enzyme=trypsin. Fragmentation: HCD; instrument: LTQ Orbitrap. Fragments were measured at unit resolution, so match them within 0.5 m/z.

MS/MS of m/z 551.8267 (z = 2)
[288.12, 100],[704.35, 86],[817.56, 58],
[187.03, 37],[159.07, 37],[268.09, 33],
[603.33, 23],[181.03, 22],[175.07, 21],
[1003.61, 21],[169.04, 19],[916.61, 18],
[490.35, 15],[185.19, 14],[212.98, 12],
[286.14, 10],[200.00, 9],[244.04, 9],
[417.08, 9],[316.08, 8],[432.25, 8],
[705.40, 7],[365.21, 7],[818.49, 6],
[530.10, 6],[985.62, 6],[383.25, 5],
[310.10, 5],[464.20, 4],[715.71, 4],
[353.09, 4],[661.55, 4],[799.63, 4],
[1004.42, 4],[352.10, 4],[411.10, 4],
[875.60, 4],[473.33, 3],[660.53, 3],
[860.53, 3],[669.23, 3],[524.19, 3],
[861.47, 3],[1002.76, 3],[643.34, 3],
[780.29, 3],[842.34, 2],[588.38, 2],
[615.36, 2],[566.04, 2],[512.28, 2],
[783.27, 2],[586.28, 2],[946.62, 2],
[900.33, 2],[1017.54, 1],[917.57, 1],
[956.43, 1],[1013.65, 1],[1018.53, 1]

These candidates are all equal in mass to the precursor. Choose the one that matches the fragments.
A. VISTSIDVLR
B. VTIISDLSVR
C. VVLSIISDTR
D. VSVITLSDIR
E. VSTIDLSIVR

Candidate D.

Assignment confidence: 99%
Peak labels: 288.12 y2 | 704.35 y6 | 817.56 y7 | 187.03 b2 | 159.07 a2 | 268.09 b3-18 | 603.33 y5 | 175.07 y1 | 1003.61 y9 | 169.04 b2-18 | 916.61 y8 | 490.35 y4 | 286.14 b3 | 705.40 y6 isotope | 818.49 y7 isotope | 985.62 y9-18 | 1004.42 y9 isotope | 473.33 y4-17 | 917.57 y8 isotope